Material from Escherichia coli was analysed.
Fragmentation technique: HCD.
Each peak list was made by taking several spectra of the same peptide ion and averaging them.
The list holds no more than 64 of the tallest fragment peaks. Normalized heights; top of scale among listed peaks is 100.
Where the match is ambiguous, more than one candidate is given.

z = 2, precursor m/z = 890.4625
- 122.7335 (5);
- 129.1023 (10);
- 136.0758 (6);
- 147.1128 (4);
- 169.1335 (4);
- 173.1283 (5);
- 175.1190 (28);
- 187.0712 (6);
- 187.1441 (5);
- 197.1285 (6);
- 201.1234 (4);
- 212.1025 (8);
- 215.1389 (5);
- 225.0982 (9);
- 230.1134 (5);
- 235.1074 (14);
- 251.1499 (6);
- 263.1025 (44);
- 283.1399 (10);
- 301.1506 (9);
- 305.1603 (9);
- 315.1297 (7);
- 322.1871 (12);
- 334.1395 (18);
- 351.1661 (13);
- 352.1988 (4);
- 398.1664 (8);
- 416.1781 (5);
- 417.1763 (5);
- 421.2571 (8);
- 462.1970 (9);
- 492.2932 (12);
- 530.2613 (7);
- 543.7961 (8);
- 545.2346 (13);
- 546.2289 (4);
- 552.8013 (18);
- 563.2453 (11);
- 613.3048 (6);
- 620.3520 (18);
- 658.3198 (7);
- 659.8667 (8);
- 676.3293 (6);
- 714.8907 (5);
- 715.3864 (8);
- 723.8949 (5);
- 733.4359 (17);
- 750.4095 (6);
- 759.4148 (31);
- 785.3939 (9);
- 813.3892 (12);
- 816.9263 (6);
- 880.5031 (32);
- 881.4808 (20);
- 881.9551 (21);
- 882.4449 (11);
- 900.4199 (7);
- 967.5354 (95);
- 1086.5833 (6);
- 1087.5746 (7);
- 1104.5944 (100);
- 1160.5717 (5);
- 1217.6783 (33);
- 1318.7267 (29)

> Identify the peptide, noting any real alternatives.
- FDAQTLHSFIQAVFR - 99%

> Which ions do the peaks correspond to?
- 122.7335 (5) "unassigned";
- 129.1023 (10) "unassigned";
- 136.0758 (6) "unassigned";
- 147.1128 (4) "unassigned";
- 169.1335 (4) "unassigned";
- 173.1283 (5) "unassigned";
- 175.1190 (28) "y1";
- 187.0712 (6) "internal DA";
- 187.1441 (5) "internal TL-CO";
- 197.1285 (6) "internal TL-H2O";
- 201.1234 (4) "unassigned";
- 212.1025 (8) "internal QT-H2O";
- 215.1389 (5) "internal TL";
- 225.0982 (9) "internal HS";
- 230.1134 (5) "internal QT";
- 235.1074 (14) "a2";
- 251.1499 (6) "internal LH";
- 263.1025 (44) "b2";
- 283.1399 (10) "internal AQT-H2O";
- 301.1506 (9) "internal AQT";
- 305.1603 (9) "y2-NH3";
- 315.1297 (7) "internal DAQ";
- 322.1871 (12) "y2";
- 334.1395 (18) "b3";
- 351.1661 (13) "unassigned";
- 352.1988 (4) "internal TLH";
- 398.1664 (8) "unassigned";
- 416.1781 (5) "internal DAQT";
- 417.1763 (5) "unassigned";
- 421.2571 (8) "y3";
- 462.1970 (9) "b4";
- 492.2932 (12) "y4";
- 530.2613 (7) "unassigned";
- 543.7961 (8) "y9-H2O^2+";
- 545.2346 (13) "b5-H2O";
- 546.2289 (4) "b5-H2O iso1";
- 552.8013 (18) "y9^2+";
- 563.2453 (11) "b5";
- 613.3048 (6) "unassigned";
- 620.3520 (18) "y5";
- 658.3198 (7) "b6-H2O";
- 659.8667 (8) "y11^2+";
- 676.3293 (6) "b6";
- 714.8907 (5) "y12-H2O^2+";
- 715.3864 (8) "y12-NH3^2+";
- 723.8949 (5) "y12^2+";
- 733.4359 (17) "y6";
- 750.4095 (6) "y13-H2O^2+";
- 759.4148 (31) "y13^2+";
- 785.3939 (9) "a7";
- 813.3892 (12) "b7";
- 816.9263 (6) "y14^2+";
- 880.5031 (32) "y7";
- 881.4808 (20) "unassigned";
- 881.9551 (21) "parent-NH3^2+";
- 882.4449 (11) "parent-NH3^2+ iso1";
- 900.4199 (7) "b8";
- 967.5354 (95) "y8";
- 1086.5833 (6) "y9-H2O";
- 1087.5746 (7) "y9-NH3";
- 1104.5944 (100) "y9";
- 1160.5717 (5) "b10";
- 1217.6783 (33) "y10";
- 1318.7267 (29) "y11"

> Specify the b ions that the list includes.
b2, b3, b4, b5, b6, b7, b8 and b10.

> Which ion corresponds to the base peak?
At m/z 1104.5944: y9, corresponding to the last 9 residues (HSFIQAVFR), charge 1+.

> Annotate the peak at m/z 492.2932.
Ion y4 is the peak at m/z 492.2932: the last 4 residues (AVFR), charge 1+.

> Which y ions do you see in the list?
y1, y2, y3, y4, y5, y6, y7, y8, y9, y10, y11, y12, y13 and y14.